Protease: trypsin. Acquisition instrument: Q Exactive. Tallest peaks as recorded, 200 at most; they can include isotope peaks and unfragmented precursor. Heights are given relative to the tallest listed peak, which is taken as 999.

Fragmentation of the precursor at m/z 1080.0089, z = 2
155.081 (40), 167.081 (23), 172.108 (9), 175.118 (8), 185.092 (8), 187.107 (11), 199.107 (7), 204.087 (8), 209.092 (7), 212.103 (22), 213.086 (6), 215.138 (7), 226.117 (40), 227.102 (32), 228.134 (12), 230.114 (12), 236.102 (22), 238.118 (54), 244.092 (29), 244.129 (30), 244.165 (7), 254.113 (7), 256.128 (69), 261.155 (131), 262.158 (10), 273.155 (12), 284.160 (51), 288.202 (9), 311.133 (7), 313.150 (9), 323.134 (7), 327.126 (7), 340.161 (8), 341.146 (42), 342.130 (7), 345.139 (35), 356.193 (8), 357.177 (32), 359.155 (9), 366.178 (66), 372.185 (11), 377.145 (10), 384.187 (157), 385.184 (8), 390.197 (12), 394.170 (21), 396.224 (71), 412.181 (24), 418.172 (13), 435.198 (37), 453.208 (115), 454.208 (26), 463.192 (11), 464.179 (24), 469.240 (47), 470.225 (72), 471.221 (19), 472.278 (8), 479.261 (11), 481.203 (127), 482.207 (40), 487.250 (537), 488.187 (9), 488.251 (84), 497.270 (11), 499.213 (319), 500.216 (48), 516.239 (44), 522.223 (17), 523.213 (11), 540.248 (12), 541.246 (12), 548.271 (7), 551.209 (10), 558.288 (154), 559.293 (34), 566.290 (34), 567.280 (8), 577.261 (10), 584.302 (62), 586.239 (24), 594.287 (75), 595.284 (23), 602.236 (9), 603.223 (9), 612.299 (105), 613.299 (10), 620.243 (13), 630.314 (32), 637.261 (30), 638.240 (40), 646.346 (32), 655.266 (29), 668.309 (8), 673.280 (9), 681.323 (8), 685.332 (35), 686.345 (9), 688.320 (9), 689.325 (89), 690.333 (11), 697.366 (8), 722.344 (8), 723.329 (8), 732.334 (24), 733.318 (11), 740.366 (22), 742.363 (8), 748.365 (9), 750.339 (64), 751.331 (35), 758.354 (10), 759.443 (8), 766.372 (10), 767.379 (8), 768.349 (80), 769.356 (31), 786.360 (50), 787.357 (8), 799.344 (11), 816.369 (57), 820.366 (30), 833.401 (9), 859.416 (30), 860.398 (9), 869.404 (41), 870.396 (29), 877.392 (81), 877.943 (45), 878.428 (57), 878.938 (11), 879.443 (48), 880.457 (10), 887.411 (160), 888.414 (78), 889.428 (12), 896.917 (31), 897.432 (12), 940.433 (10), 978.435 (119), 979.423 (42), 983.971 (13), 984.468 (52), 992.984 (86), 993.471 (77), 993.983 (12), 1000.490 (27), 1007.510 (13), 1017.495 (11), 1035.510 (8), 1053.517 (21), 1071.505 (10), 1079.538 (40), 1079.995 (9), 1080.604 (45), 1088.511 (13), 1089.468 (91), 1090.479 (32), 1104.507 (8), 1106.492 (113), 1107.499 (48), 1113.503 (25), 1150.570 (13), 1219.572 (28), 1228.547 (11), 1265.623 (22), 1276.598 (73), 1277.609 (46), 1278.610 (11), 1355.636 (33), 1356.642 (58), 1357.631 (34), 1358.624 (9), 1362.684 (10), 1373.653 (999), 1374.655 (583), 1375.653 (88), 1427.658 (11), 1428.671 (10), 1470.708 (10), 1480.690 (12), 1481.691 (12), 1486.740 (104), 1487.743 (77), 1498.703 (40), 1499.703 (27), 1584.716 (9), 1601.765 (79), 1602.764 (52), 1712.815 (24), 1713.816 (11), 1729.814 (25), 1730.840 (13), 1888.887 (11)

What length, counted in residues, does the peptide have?
The peptide is 21 residues long.

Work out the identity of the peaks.
internal PG at 155.08; internal SP-H2O at 167.08; internal SP at 185.09; internal PE-CO at 199.11; internal PE-H2O at 209.09; internal TQ-H2O at 212.10; internal PE at 227.10; internal TQ at 230.11; internal PGT-H2O at 238.12; internal QD at 244.09; a3+ at 244.13; b3-H2O+ at 254.11; internal PGT at 256.13; y2+ at 261.16; y2+ isotope at 262.16; b4-H2O+ at 311.13; internal PEN-H2O at 323.13; internal TQD-H2O at 327.13; internal PEN at 341.15; internal TQD at 345.14; internal QDL at 357.18; y3-H2O+ at 372.19; internal PGTQ at 384.19; y3+ at 390.20; internal PGIQ at 396.22; b5-H2O+ at 412.18; internal QTGM at 418.17; y4-H2O+ at 469.24; y4-NH3+ at 470.23; y4+ at 487.25; y4+ isotope at 488.25; internal PGIQT at 497.27; internal PGTQD at 499.21; internal PGTQD isotope at 500.22; y5+ at 558.29; y5+ isotope at 559.29; internal PGTQDL at 612.30; internal PGTQDL isotope at 613.30; b7-H2O+ at 655.27; b7+ at 673.28; y6+ at 689.33; y6+ isotope at 690.33; b8-H2O+ at 768.35; b8-H2O+ isotope at 769.36; b8+ at 786.36; b8+ isotope at 787.36; y7+ at 820.37; y8+ at 877.39; b10+ at 940.43; y9+ at 978.44; y19-H2O++ at 983.97; y19-NH3++ at 984.47; b11-H2O+ at 1035.51; b11+ at 1053.52; y10-NH3+ at 1089.47; y10-NH3+ isotope at 1090.48; y10+ at 1106.49; y10+ isotope at 1107.50; y11+ at 1219.57; y12+ at 1276.60; y12+ isotope at 1277.61; y12+ 2nd isotope at 1278.61; y13-H2O+ at 1355.64; y13+ at 1373.65; y13+ isotope at 1374.66; y13+ 2nd isotope at 1375.65; y14+ at 1486.74; y14+ isotope at 1487.74; y15+ at 1601.77; y15+ isotope at 1602.76; y16+ at 1729.81

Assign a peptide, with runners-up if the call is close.
SSPGTQDLPGIQTGMMAPENK
Confidence in the match: very strong

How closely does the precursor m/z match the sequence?
The theoretical m/z is 1080.0090, which gives an error of -0.1 ppm.

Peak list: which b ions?
b7, b8, b10 and b11.

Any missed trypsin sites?
Zero.

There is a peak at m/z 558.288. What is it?
m/z 558.288 is labelled y5+, which refers to the last 5 residues (APENK), charge 1+.